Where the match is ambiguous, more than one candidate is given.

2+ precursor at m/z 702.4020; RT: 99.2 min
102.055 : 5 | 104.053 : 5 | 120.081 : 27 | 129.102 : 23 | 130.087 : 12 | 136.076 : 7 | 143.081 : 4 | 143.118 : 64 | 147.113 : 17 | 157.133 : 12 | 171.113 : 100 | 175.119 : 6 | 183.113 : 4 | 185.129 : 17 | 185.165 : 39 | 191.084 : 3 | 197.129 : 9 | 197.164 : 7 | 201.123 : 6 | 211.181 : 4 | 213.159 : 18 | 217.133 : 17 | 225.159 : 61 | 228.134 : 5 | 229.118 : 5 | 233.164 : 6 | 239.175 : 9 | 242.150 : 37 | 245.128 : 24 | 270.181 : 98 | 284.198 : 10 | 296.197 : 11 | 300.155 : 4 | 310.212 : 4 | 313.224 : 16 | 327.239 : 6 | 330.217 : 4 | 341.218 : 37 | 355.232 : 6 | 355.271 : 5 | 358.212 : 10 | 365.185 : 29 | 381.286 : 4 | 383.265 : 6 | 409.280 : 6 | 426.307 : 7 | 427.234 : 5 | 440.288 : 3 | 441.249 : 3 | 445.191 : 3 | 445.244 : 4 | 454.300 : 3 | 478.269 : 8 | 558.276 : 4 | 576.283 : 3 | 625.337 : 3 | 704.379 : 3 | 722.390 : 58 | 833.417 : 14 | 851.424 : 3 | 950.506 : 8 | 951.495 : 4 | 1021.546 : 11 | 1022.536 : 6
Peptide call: GLVIAVEPFISMK
Match confidence: very high
PTMs: none | Monoisotopic mass: 1402.7894 Da | Share of listed intensity explained: 71% | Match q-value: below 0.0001 | Residues whose order the peaks leave open: G1-L2, S11-M12
Annotation: [(171.11, "b2"), (270.18, "b3"), (143.12, "a2"), (722.39, "y6"), (185.17, "internal LV-CO"), (365.19, "y3"), (120.08, "imm(F)"), (245.13, "internal PF"), (129.10, "y1-H2O"), (213.16, "internal LV"), (217.13, "internal PF-CO"), (147.11, "y1"), (185.13, "internal IA"), (833.42, "y7-H2O"), (157.13, "internal IA-CO"), (130.09, "y1-NH3"), (1021.55, "y9"), (358.21, "internal PFI"), (284.20, "internal VIA"), (478.27, "y4"), (950.51, "y8"), (426.31, "a5"), (383.27, "b4"), (201.12, "internal IS"), (102.06, "imm(E)"), (104.05, "imm(M)"), (229.12, "internal VE"), (355.27, "a4"), (300.16, "internal AVE"), (183.11, "internal IS-H2O"), (445.24, "internal PFIS"), (851.42, "y7"), (625.34, "y5"), (454.30, "b5"), (576.28, "internal PFISM"), (704.38, "y6-H2O")]

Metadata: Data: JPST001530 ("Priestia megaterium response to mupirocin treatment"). Taxon: Priestia megaterium NBRC 15308 = ATCC 14581. The sample: strain: NBRC 15308 (ATCC 14581). Peptides were generated by digestion with trypsin. Acquired on Q Exactive.